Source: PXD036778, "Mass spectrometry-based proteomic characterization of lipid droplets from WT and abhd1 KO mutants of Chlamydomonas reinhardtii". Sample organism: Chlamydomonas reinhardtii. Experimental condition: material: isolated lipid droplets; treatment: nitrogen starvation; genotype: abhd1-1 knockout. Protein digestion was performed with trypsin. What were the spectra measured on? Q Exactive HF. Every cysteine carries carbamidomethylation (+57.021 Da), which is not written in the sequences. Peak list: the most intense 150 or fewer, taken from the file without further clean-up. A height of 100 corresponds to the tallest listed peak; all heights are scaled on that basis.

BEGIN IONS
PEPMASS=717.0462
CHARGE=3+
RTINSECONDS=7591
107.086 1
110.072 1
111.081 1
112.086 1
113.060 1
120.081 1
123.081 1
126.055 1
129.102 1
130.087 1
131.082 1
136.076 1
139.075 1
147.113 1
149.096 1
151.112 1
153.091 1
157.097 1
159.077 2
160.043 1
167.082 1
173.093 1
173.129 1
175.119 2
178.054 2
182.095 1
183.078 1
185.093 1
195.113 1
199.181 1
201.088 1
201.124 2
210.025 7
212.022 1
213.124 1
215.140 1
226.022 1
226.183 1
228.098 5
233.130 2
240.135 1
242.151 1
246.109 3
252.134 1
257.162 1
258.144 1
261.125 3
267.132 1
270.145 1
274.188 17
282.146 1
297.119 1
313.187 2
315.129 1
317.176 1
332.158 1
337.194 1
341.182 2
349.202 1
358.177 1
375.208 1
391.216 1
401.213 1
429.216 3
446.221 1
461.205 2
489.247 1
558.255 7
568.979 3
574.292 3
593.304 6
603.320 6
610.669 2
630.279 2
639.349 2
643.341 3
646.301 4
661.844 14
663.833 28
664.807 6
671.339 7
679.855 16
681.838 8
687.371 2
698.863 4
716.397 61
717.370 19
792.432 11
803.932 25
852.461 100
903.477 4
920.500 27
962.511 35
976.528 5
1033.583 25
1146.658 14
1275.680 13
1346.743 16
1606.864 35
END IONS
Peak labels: 175.119 y1+ +R | 274.188 y2+ +V | 195.113 y3++ +D | 593.304 y5+ +GF | 792.432 y7+ +KA | 920.500 y8+ +Q | 1033.583 y9+ +I | 1146.658 y10+ +L | 1346.743 y12+ +AE | 1606.864 y14+ +PY | 803.932 y14++ | 852.461 y15++ +P | 159.077 b2+ +SA | 246.109 b3+ +S | 446.221 b5+ +LS | 257.162 y2-NH3+ | 903.477 y8-NH3+ | 228.098 b3-H2O+ | 341.182 b4-H2O+ | 131.082 a2+ | 157.097 internal SP-CO | 167.082 internal SP-H2O | 173.093 internal AE-CO | 173.129 internal SL-CO | 183.078 internal AE-H2O | 185.093 internal SP | 201.088 internal AE | 201.124 internal SL | 233.130 internal PY-CO | 242.151 internal IQ | 261.125 internal PY | 282.146 internal SPP | 332.158 internal PYA | 358.177 internal PPY | 429.216 internal PPYA | 461.205 internal PYAE | 558.255 internal PPYAE | 574.292 internal PYAEL | 671.339 internal PPYAEL | 687.371 internal PYAELI | 112.086 imm R-NH3 | 120.081 imm F | 136.076 imm Y
First choice: SASLSPPYAELIQKAGFDVR (very strong)
Calculated mass: 2148.1215 Da | Precursor mass error: -2.2 ppm | Explained intensity: 57% | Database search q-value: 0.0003 | Organism: Chlamydomonas reinhardtii | Order not fixed by the main ion series: S1-A2, L4-S5, P7-Y8, A9-E10, K14-A15, G16-F17